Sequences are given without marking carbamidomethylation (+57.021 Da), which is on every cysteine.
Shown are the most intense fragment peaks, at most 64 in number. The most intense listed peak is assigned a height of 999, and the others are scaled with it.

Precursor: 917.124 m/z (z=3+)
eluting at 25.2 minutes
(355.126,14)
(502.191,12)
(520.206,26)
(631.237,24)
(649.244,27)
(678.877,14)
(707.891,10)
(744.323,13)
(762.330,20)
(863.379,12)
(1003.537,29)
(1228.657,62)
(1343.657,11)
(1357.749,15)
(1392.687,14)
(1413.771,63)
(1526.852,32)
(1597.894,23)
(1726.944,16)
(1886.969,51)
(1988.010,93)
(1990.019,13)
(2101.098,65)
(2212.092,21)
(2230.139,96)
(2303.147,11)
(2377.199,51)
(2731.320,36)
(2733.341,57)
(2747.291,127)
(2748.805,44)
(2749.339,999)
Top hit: EGDAFELTCEAIGKPQPVM[Oxidation]VTWVR
Conf.: firm, 99%
Alternatives: none
Monoisotopic mass: 2748.3251 Da | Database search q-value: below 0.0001 | Source protein: Cell adhesion molecule 1 (Cadm1, Q8R5M8) | Protein's organism: Mus musculus | Stretches of unproven order: E1-A4, P15-Q16, P17-R24
Ion assignments:
1003.54,y8+
1228.66,y10+
678.88,y11++
1413.77,y12+
1526.85,y13+
1597.89,y14+
1726.94,y15+
1886.97,y16+
1988.01,y17+
2101.10,y18+
2230.14,y19+
2377.20,y20+
520.21,b5+
649.24,b6+
762.33,b7+
863.38,b8+
355.13,b4-H2O+
502.19,b5-H2O+
631.24,b6-H2O+
744.32,b7-H2O+
2749.34,p+

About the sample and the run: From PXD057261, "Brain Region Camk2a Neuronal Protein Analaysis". Biological source: Mus musculus. Sample conditions: extract: BONCAT-labelled protein enrichment (DBCO beads). For digestion, trypsin was used. Recorded on timsTOF Pro.